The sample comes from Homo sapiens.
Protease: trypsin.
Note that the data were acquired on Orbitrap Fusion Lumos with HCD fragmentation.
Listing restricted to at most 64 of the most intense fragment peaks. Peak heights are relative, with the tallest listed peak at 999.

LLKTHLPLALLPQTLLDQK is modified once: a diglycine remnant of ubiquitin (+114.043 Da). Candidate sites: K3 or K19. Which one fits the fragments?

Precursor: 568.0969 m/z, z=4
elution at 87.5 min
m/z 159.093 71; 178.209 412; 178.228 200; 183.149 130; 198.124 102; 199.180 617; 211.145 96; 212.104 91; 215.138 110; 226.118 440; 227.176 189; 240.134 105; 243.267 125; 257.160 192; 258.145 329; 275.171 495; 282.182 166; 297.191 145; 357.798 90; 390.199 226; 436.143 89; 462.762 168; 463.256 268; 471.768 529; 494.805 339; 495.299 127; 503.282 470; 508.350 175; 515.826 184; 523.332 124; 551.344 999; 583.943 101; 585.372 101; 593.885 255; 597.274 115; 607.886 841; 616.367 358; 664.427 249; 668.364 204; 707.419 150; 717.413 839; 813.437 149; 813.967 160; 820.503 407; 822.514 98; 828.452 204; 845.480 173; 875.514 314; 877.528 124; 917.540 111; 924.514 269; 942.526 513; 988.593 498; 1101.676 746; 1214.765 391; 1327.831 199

Modified at K3: LLK(+114.04)THLPLALLPQTLLDQK. The modification must be on K3, not on K19, to fit b9++ at 551.344, b10++ at 607.886 and y6 at 717.413.

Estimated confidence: 99%
Identified fragments:
- b9++, 551.344
- b10++, 607.886
- y6, 717.413
- b9, 1101.676
- a2, 199.180
- y8++, 471.768
- y8, 942.526
- y2, 275.171
- y4, 503.282
- internal PQ, 226.118
- b6, 820.503
- b10, 1214.765
- y5, 616.367
- y2-NH3, 258.145
- y8-H2O, 924.514
- y8-NH3++, 463.256
- b11++, 664.427
- y3, 390.199
- y7-NH3, 828.452
- internal PQTLLD, 668.364
- y2-H2O, 257.160
- b2, 227.176
- b8++, 515.826
- internal PLALL, 508.350
- y7, 845.480
- y8-H2O++, 462.762
- internal PLA, 282.182
- b5, 707.419
- internal LP-CO, 183.149
- internal TL, 215.138
- internal PQ-CO, 198.124
- internal LP, 211.145